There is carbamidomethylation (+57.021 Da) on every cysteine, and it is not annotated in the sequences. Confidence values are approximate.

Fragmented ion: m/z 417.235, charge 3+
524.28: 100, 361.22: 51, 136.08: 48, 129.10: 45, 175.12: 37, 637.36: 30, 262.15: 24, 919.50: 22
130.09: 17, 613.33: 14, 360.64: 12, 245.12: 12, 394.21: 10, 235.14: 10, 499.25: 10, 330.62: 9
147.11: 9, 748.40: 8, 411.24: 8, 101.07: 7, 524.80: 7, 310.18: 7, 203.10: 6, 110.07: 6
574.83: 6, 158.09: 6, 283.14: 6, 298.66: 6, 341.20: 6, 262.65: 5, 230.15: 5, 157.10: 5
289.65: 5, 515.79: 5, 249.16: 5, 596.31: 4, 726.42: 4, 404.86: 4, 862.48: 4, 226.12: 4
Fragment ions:
101.07 → imm(Q)
136.08 → imm(Y)
157.10 → b3-H2O^2
158.09 → y1-NH3
175.12 → y1
203.10 → b2
226.12 → internal PQ
230.15 → internal TK
245.12 → y2-NH3
262.15 → y2
262.65 → y4^2
283.14 → internal GPQ
298.66 → b6-NH3^2
310.18 → y5-H2O^2
361.22 → y3
411.24 → prec-H2O^3
515.79 → y9-NH3^2
524.28 → y4
574.83 → y10^2
596.31 → b6-NH3
613.33 → b6
637.36 → y5
726.42 → b7
748.40 → y6-NH3
862.48 → y7
919.50 → y8
Call: TTKGPQIYVSR, 99%
Theoretical neutral mass: 1248.6826 Da
Bond coverage: 9 of 10
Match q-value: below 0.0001
Protein: Transcription termination/antitermination protein NusA (nusA, A0ABM5LWM3)

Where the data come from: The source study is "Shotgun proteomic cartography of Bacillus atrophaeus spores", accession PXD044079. The specimen is from Bacillus atrophaeus ATCC 9372. The sample: strain: ATCC 9372; material: spores; extract: SDS-PAGE single band, trypsin digest. The proteins had been digested by trypsin. Acquisition was done on Q Exactive HF.